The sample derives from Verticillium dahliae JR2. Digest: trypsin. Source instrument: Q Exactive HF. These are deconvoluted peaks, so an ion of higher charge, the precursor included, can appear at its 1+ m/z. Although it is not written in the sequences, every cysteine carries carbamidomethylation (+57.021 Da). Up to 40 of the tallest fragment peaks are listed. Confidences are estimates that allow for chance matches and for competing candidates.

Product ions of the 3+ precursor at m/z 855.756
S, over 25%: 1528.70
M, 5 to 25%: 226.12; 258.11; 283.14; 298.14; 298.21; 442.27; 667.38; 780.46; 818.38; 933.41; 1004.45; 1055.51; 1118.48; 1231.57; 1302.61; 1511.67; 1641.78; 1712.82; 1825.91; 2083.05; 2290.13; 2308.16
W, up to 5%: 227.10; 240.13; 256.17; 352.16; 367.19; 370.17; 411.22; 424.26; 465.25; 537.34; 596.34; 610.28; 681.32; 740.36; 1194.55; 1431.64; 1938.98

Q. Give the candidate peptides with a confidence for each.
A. AADPQGSILALPEALNADHANEGYK
How sure: very high, 99%

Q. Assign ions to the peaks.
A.
226.12	int PQ
227.10	int PE
258.11	b3
283.14	int PQG
298.14	int PEA
298.21	int ILA
367.19	y3
370.17	int PQGS
411.22	int ALPE
596.34	int PQGSIL
610.28	y5
681.32	y6
740.36	b8
818.38	y7
933.41	y8
1004.45	y9
1118.48	y10
1231.57	y11
1302.61	y12
1431.64	y13
1511.67	y14-NH3
1528.70	y14
1641.78	y15
1712.82	y16
1825.91	y17
1938.98	y18
2083.05	y20
2290.13	y22-H2O
2308.16	y22